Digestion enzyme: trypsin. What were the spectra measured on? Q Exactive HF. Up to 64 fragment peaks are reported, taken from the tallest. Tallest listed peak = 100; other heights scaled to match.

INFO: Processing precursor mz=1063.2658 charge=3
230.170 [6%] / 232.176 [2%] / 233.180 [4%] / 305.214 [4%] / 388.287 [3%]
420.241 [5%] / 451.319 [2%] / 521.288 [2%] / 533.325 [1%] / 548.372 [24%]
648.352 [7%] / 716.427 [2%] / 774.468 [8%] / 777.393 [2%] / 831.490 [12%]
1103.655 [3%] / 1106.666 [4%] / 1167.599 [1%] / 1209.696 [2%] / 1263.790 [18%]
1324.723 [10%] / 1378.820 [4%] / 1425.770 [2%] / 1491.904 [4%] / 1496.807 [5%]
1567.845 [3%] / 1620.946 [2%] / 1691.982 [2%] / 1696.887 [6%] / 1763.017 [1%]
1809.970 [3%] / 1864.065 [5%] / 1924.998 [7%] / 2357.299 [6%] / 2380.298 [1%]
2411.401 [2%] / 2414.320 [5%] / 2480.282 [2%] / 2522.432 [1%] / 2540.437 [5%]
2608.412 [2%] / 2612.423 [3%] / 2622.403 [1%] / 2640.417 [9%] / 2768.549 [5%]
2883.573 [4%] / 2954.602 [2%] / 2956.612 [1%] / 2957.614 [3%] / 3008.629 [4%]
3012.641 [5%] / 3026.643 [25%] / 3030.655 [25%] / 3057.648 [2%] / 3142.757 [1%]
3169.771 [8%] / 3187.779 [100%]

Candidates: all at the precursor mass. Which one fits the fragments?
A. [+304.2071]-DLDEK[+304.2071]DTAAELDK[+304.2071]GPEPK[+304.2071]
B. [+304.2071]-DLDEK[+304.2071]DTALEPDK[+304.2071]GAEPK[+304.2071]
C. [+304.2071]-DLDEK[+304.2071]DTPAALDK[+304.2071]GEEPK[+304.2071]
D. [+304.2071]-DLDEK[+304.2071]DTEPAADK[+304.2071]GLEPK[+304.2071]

Which one? A, [+304.2071]-DLDEK[+304.2071]DTAAELDK[+304.2071]GPEPK[+304.2071]. Tally of matched b and y ions: 29 for A, 17 for B, 15 for C and 15 for D.

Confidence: 0.99
Fragment annotation:
451.319,y(1) +K[+304.2071]
548.372,y(2) +P
774.468,y(4) +PE
831.490,y(5) +G
1263.790,y(6) +K[+304.2071]
1378.820,y(7) +D
1491.904,y(8) +L
1620.946,y(9) +E
1691.982,y(10) +A
1763.017,y(11) +A
1864.065,y(12) +T
2411.401,y(14) +K[+304.2071]D
2540.437,y(15) +E
2768.549,y(17) +LD
420.241,b(1) +[+304.2071]-D
533.325,b(2) +L
648.352,b(3) +D
777.393,b(4) +E
1209.696,b(5) +K[+304.2071]
1324.723,b(6) +D
1425.770,b(7) +T
1496.807,b(8) +A
1567.845,b(9) +A
1696.887,b(10) +E
1809.970,b(11) +L
1924.998,b(12) +D
2357.299,b(13) +K[+304.2071]
2414.320,b(14) +G
2640.417,b(16) +PE
2522.432,y(15)-H2O
2622.403,b(16)-H2O
2612.423,a(16)
3187.779,precursor
716.427,K[+304.2071]GPE internal
305.214,intact tag